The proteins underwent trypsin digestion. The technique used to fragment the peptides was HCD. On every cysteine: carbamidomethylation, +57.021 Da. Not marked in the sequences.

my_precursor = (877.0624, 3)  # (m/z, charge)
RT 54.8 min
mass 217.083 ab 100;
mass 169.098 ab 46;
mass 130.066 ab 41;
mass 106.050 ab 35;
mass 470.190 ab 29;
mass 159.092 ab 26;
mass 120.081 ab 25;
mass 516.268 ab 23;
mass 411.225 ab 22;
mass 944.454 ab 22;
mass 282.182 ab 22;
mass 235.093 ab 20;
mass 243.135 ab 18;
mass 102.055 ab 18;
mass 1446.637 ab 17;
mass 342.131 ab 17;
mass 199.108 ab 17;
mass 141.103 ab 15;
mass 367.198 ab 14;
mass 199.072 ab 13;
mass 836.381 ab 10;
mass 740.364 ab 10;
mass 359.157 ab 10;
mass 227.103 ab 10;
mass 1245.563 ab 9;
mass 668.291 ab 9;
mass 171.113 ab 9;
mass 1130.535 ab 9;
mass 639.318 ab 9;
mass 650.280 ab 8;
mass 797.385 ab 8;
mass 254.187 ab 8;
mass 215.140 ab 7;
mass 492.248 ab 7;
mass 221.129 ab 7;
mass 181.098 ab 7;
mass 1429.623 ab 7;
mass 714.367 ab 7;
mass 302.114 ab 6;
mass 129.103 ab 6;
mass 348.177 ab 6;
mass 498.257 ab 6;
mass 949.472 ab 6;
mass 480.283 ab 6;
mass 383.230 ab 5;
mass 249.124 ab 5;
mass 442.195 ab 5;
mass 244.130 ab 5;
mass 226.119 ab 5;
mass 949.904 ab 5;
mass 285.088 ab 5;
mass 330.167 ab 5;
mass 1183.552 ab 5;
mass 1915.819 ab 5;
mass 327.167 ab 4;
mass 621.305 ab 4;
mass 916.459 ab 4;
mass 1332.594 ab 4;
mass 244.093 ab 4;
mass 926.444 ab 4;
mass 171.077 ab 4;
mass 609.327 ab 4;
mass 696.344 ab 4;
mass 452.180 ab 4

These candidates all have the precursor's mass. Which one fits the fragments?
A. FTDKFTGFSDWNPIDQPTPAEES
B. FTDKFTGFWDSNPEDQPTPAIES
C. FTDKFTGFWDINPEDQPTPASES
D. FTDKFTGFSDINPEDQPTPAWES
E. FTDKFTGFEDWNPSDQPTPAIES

B fits best. Matched b and y ion counts: 11 for A, 17 for B, 10 for C, 8 for D and 12 for E.

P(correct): 99%
Peak labels: 102.055 is imm E | 106.050 is y1 | 120.081 is imm F | 141.103 is internal-PA-CO | 159.092 is imm W | 169.098 is internal-PA | 171.113 is internal-PT-CO | 181.098 is internal-PT-H2O | 199.108 is internal-PT | 215.140 is internal-IE-CO | 217.083 is y2-H2O | 221.129 is a2 | 226.119 is internal-QP | 227.103 is internal-PE | 235.093 is y2 | 243.135 is internal-IE | 244.093 is internal-DQ | 244.130 is internal-DK | 249.124 is b2 | 282.182 is internal-PAI | 302.114 is internal-WD | 327.167 is internal-QPT | 330.167 is y3-H2O | 342.131 is internal-PED | 348.177 is y3 | 367.198 is internal-PTPA | 383.230 is internal-TPAI | 411.225 is internal-PAIE | 442.195 is internal-DQPT | 470.190 is internal-PEDQ | 480.283 is internal-PTPAI | 492.248 is b4 | 498.257 is y5-H2O | 516.268 is y5 | 609.327 is internal-PTPAIE | 621.305 is b5-H2O | 639.318 is b5 | 668.291 is internal-PEDQPT | 714.367 is y7 | 740.364 is b6 | 797.385 is b7 | 916.459 is a8 | 926.444 is b8-H2O | 944.454 is b8 | 949.904 is b16-NH3++ | 1130.535 is b9 | 1183.552 is y11 | 1245.563 is b10 | 1332.594 is b11 | 1429.623 is b12-NH3 | 1446.637 is b12 | 1915.819 is b16